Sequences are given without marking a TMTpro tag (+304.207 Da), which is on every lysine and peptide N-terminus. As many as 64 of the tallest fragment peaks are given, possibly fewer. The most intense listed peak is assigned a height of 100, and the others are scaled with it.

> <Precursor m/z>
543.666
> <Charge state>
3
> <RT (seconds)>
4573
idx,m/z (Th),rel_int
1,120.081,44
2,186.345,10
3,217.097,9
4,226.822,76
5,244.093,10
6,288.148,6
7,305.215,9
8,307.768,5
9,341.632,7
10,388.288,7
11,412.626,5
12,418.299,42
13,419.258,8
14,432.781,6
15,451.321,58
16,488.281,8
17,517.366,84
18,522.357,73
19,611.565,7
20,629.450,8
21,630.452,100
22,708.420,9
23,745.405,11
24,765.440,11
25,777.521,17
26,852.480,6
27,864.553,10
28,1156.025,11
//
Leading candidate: IVIFSGGEAK - very strong, 99%
Modifications: only the fixed ones
Chemical formula: C63[13C]14H127N13[15N]4O20
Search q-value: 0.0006
Protein's organism: Bdellovibrio bacteriovorus
Order not fixed by the main ion series: G7-E8
Fragment annotation: 120.081 = immonium F; 244.093 = GGE internal; 305.215 = intact tag; 418.299 = b(1); 451.321 = y(1); 517.366 = b(2); 522.357 = y(2); 630.452 = b(3); 708.420 = y(4); 765.440 = y(5); 777.521 = b(4); 852.480 = y(6); 864.553 = b(5)

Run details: In terms of species, the sample is from Bdellovibrio bacteriovorus HD100. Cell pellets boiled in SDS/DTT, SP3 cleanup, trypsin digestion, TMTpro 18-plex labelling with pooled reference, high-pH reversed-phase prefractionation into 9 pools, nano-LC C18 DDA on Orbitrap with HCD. Conditions of this sample: strain: HD100 and K-12 MG1655; material: cell pellet; genotype: wild type; medium: Ca/HEPES buffer. Digestion: trypsin. Note that the instrument was Orbitrap Fusion Lumos.